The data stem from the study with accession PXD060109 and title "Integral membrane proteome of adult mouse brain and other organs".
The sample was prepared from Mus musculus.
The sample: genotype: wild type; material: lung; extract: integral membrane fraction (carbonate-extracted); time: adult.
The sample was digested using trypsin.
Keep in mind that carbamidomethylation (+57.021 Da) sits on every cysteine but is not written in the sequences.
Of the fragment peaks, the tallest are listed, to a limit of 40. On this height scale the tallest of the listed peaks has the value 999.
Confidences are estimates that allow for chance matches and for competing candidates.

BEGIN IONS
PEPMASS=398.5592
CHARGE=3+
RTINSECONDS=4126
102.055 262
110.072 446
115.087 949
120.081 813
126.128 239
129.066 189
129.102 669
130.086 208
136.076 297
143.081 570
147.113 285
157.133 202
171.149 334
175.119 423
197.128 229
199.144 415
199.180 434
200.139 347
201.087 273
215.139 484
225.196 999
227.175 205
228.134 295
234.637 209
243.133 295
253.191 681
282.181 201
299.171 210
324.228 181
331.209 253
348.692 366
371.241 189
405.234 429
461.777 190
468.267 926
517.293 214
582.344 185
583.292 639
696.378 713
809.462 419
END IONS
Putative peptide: AAELLLDHGVR 99%
Modified residues: none
Chemical formula: C52H88N16O16
Monoisotopic mass: 1192.6564 Da
Share of listed intensity explained: 55%
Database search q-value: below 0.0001
Source protein: Protein phosphatase 1 regulatory inhibitor subunit 16B (Ppp1r16b, Q8VHQ3)
Taxon: Mus musculus
Residues the ladder does not order: G9-V10
Peak annotations: y1 = 175.119, y3 = 331.209, y4 = 468.267, y4(2+) = 234.637, y5 = 583.292, y6 = 696.378, y6(2+) = 348.692, y7 = 809.462, y7(2+) = 405.234, y8(2+) = 461.777, b2 = 143.081, y9-H2O(2+) = 517.293, a2 = 115.087, internal LL-CO = 199.180, internal AE = 201.087, internal EL-CO = 215.139, internal LL = 227.175, internal EL = 243.133, E immonium = 102.055, H immonium = 110.072